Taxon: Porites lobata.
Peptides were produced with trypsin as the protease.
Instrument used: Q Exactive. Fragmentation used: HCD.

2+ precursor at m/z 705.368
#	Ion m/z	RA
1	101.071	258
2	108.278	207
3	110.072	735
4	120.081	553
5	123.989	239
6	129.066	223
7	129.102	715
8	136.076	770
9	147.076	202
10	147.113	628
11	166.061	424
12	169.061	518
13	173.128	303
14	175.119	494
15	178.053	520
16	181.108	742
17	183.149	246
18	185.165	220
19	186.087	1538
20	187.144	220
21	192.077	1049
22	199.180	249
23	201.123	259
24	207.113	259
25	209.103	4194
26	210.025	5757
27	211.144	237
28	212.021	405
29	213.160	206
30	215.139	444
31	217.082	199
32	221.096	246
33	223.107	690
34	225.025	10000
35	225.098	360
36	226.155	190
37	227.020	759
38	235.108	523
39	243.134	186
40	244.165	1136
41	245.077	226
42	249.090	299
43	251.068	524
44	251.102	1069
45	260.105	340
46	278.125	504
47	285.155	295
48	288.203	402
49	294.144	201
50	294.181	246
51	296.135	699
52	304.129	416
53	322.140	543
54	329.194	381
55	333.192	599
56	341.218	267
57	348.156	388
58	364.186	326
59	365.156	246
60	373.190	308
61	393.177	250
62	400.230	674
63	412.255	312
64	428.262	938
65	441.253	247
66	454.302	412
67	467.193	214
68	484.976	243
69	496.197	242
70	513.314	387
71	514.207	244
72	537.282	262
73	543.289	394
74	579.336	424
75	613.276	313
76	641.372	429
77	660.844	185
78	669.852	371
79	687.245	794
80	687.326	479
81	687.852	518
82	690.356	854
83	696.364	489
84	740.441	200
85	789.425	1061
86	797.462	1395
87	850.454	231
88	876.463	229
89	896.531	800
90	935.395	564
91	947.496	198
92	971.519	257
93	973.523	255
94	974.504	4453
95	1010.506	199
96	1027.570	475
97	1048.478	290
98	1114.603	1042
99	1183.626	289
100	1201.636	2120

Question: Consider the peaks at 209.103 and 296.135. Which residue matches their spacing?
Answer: Gap 87.032: serine (S), residue mass 87.032.

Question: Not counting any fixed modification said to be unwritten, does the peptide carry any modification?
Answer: Nope.

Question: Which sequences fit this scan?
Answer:
#1 AHSSMVGVQLPQR | 0.99

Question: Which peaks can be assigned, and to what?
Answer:
| m/z | ion |
|---|---|
| 175.119 | y1 |
| 400.230 | y3 |
| 513.314 | y4 |
| 641.372 | y5 |
| 740.441 | y6 |
| 797.462 | y7 |
| 896.531 | y8 |
| 1027.570 | y9 |
| 1114.603 | y10 |
| 1201.636 | y11 |
| 669.852 | y12++ |
| 209.103 | b2 |
| 296.135 | b3 |
| 514.207 | b5 |
| 613.276 | b6 |
| 1010.506 | b10 |
| 1183.626 | y11-H2O |
| 660.844 | y12-H2O++ |
| 278.125 | b3-H2O |
| 365.156 | b4-H2O |
| 496.197 | b5-H2O |
| 181.108 | a2 |
| 696.364 | precursor-H2O++ |
| 285.155 | int(GVQ) |
| 341.218 | int(VQL) |
| 101.071 | immonium Q |
| 110.072 | immonium H |

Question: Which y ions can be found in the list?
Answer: y1, y3, y4, y5, y6, y7, y8, y9, y10, y11 and y12.

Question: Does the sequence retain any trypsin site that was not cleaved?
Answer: No.

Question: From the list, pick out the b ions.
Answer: b2, b3, b5, b6 and b10.

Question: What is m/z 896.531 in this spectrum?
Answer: m/z 896.531, ion y8, the last 8 residues (VGVQLPQR), charge 1+.